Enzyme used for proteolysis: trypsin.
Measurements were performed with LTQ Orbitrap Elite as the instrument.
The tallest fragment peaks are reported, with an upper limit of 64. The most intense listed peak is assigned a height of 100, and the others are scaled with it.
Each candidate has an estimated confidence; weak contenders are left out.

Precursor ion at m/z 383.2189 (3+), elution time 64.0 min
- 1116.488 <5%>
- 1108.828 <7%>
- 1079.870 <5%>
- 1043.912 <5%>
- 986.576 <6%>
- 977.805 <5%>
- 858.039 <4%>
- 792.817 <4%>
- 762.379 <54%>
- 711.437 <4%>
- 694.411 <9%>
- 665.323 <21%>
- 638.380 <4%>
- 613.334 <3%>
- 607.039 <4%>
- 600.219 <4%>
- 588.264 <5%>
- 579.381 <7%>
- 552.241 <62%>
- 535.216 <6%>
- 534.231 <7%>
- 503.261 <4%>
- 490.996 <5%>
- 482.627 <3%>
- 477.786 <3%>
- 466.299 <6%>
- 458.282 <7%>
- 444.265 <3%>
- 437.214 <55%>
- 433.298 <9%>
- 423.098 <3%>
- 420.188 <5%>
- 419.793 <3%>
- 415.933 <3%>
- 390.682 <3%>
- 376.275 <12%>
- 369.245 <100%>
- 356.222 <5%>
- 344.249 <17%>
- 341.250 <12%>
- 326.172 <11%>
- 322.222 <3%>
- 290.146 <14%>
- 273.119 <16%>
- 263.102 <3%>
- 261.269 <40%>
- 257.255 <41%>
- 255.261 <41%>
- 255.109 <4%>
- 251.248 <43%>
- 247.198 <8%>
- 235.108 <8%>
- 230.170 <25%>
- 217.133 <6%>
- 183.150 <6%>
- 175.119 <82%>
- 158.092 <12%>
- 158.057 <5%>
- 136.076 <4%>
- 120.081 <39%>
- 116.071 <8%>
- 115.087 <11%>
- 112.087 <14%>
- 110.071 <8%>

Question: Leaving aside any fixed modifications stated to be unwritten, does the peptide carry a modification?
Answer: Yes. Modification(s): a TMT 6/10/11-plex tag on the N-terminus.

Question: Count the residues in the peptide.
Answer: Peptide length = 7 residues.

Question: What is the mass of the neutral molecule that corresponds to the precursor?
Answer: 1146.635 Da, from (m/z − 1.00728) × 3.

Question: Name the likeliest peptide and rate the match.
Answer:
  [TMT6plex]-RPLDFDR - 0.99

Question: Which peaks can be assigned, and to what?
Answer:
175.119: y1
552.241: y4
437.214: y3
762.379: y6
120.081: imm. F
230.170: whole tag
665.323: y5
273.119: y2-NH3
112.087: imm. R-NH3
290.146: y2
158.092: y1-NH3
326.172: internal PLD
694.411: b4-NH3
235.108: internal DF-CO
579.381: b3-NH3
534.231: y4-H2O
535.216: y4-NH3
466.299: b2-NH3
356.222: b4++
420.188: y3-NH3
588.264: internal PLDFD
711.437: b4
263.102: internal DF

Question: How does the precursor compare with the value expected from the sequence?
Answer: theoretical_mz=383.2189; error=0.0 ppm.

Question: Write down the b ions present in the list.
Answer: b4.

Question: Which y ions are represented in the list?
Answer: y1, y2, y3, y4, y5 and y6.